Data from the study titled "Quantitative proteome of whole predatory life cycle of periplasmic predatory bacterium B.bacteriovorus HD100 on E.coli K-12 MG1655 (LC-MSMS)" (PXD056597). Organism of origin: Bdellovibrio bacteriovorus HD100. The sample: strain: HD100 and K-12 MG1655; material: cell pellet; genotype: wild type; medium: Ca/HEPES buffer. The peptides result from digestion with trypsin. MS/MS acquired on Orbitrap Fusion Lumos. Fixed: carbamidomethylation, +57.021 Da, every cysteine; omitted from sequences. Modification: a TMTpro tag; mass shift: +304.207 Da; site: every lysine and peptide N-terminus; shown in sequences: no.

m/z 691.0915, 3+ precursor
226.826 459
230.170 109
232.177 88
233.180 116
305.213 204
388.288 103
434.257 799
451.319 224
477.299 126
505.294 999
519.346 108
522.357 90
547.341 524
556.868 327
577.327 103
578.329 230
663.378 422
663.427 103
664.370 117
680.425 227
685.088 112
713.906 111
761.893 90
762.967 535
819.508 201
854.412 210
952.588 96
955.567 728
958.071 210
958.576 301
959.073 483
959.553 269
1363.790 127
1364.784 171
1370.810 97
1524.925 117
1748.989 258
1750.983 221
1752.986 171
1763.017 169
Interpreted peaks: b1 (434.257) | y9 2+ (762.967) | b2 (547.341) | y5 2+ (556.868) | y4 (680.425) | y1 (451.319) | cleaved tag (305.213) | y10 2+ (819.508) | y9 (1524.925) | parent-H2O 3+ (685.088) | a2 (519.346) | y2 (522.357)
First choice: EIPSLDKGTAK (confident, 99%)
Mods: only the fixed ones
Elemental formula: C74[13C]21H162N16[15N]6O27
Precursor error: +1.0 ppm
Matched intensity: 34%
Bond coverage: 6 of 10
Precursor neutral mass: 2070.253 Da